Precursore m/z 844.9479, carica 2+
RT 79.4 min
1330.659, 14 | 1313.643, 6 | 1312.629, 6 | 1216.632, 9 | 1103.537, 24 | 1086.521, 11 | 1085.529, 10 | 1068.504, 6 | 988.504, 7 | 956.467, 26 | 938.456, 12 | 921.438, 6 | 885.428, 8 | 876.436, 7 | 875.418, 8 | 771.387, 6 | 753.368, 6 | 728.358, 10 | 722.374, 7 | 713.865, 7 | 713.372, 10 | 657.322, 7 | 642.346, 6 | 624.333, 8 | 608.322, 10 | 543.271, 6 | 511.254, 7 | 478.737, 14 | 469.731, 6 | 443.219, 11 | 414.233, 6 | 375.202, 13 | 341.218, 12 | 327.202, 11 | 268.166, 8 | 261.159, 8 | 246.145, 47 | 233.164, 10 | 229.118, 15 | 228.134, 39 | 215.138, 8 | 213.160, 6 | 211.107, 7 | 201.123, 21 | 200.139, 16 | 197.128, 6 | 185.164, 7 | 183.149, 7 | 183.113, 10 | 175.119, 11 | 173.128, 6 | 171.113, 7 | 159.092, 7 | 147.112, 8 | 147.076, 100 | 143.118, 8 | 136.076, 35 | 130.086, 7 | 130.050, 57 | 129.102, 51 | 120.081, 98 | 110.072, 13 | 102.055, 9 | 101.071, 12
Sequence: EVKGDLENAFLNLVQ
Match probability: 0.99
Close rivals: none in contention
Cleavages seen: 10 of 14
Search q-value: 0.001
Termini: one end was not made by the enzyme
Peak identities: y1 (147.076), imm. F (120.081), y1-NH3 (130.050), y2 (246.145), y2-H2O (228.134), b9 (956.467), b10 (1103.537), a2 (201.123), b2 (229.118), b9^2 (478.737), b12 (1330.659), internal FLN (375.202), imm. Q (101.071), y3-H2O (341.218), b9-H2O (938.456), internal NLV (327.202), b8^2 (443.219), b13-H2O^2 (713.372), b10-H2O (1085.529), internal FL-CO (233.164), a1 (102.055), b8 (885.428), b6-H2O (624.333), internal FL (261.159), internal LV-CO (185.164), b5-H2O (511.254), b13-NH3^2 (713.865), b12-NH3^2 (657.322), b13^2 (722.374), b2-H2O (211.107), b7 (771.387), b12-NH3 (1313.643), b6 (642.346), b9-H2O^2 (469.731), b4 (414.233), b10-H2O^2 (543.271), internal LV (213.160)

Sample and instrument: Species sampled: Sus scrofa domesticus. The proteins underwent trypsin digestion. The instrument was Q Exactive.